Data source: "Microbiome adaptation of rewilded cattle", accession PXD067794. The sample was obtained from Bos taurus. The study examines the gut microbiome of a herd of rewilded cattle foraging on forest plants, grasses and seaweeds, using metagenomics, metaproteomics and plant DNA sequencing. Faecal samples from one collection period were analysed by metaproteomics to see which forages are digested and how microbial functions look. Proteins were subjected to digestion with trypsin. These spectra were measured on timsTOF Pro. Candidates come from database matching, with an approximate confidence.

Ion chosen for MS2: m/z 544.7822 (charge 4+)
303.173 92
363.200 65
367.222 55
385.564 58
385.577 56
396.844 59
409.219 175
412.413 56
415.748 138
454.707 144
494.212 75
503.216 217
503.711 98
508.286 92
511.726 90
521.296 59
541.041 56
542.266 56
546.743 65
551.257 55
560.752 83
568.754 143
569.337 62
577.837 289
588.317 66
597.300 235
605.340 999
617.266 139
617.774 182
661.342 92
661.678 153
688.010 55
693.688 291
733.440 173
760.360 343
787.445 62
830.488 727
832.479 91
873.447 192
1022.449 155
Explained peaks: 605.340 y5, 830.488 y7, 693.688 y18+++, 577.837 y10++, 503.216 b9-NH3++, 409.219 y3, 733.440 y6, 1022.449 b9, 661.678 y17+++ isotope, 454.707 b8++, 617.266 b11++, 415.748 y7++, 508.286 y4, 661.342 y17+++, 303.173 y5++, 511.726 b9++, 588.317 y5-NH3, 385.564 y10+++, 367.222 y6++
Ranking:
#1 PPPKEDDENPNIPKPVSFR (confidence 0.99)
Modifications: none
Chemical formula: C97H150N26O31
Calculated monoisotopic mass: 2175.0960 Da
Explained intensity: 66%
Observed mass: 2175.100 Da
Peptide ends: one end was not made by the enzyme